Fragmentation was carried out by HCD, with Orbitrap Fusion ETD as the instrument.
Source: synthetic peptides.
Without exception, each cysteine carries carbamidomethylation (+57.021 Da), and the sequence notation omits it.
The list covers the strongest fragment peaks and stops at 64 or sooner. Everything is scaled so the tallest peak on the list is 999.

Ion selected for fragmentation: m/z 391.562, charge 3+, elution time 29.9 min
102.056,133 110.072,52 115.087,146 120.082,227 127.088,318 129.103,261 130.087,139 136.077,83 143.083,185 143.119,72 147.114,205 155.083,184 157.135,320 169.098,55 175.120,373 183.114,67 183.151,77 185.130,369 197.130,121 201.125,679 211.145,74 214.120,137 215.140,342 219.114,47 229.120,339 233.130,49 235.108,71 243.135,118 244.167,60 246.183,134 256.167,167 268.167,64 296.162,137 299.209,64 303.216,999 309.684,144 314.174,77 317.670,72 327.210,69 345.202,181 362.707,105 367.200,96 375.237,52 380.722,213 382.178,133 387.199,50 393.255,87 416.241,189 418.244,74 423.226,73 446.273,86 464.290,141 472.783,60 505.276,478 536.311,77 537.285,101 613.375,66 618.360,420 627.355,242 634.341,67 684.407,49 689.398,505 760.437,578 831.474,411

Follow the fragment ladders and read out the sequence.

The precursor, m/z 391.562 with charge state 3+, has neutral mass 1171.664 Da.

y ladder from the C-terminus, baseline water + proton = 19.018:
y1 175.120: +156.102 = R
y2 303.216: +128.096 = K
y3 418.244: +115.028 = D
y4 505.276: +87.032 = S
y5 618.360: +113.084 = L/I
y6 689.398: +71.038 = A
y7 760.437: +71.039 = A
y8 831.474: +71.037 = A
Taking the last y ion from MH+ leaves 341.20 = residues not identified by this step

The steps fix [gap 341.20]AAALSDKR, where a mass stands for residues that they leave open. Leu and Ile weigh the same, so both are written L.

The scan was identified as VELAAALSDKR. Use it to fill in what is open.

VEL weighs 341.195, for the gap of 341.20.
The whole peptide comes to 1171.656 Da, against 1171.664 measured.

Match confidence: near certain, 99%
Labelled peaks:
102.056 → immonium E
115.087 → internal AA-CO
143.083 → internal AA
157.135 → internal LA-CO
175.120 → y1
185.130 → internal LA
201.125 → a2
214.120 → internal AAA
215.140 → internal EL-CO
229.120 → b2
243.135 → internal EL
256.167 → internal LAA
296.162 → internal ELA-H2O
303.216 → y2
309.684 → y5^2
314.174 → internal ELA
327.210 → internal LAAA
345.202 → y6^2
380.722 → y7^2
416.241 → y8^2
418.244 → y3
472.783 → y9^2
505.276 → y4
618.360 → y5
689.398 → y6
760.437 → y7
831.474 → y8